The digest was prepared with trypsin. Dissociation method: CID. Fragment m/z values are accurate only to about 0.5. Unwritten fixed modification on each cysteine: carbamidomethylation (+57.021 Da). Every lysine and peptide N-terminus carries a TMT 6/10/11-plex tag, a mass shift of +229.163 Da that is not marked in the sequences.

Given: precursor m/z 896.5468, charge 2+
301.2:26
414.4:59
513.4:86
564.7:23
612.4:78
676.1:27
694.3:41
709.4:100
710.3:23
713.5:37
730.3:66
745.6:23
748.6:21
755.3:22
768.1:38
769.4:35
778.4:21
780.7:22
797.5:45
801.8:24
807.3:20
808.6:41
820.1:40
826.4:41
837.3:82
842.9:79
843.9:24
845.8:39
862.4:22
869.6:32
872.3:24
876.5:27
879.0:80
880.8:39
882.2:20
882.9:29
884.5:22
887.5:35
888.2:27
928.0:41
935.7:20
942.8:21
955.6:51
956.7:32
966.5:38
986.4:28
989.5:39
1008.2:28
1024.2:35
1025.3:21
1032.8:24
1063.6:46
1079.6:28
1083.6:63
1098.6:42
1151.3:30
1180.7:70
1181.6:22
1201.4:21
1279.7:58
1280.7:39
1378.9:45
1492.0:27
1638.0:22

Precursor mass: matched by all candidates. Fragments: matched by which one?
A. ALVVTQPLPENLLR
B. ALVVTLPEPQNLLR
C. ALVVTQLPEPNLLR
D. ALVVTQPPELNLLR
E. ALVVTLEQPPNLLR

Answer: E
Matched ions (b and y): 10 for A, 13 for B, 10 for C, 10 for D and 16 for E.

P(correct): 99%
Labelled peaks: 301.2 (b1); 414.4 (b2); 513.4 (b3); 612.4 (y5 or b4); 709.4 (y6); 710.3 (y6 isotope); 713.5 (b5); 808.6 (b6-H2O); 826.4 (b6); 837.3 (y7); 887.5 (precursor-H2O++); 955.6 (b7); 956.7 (b7 isotope); 966.5 (y8); 1079.6 (y9); 1083.6 (b8); 1180.7 (y10 or b9); 1279.7 (y11); 1280.7 (y11 isotope); 1378.9 (y12); 1492.0 (y13)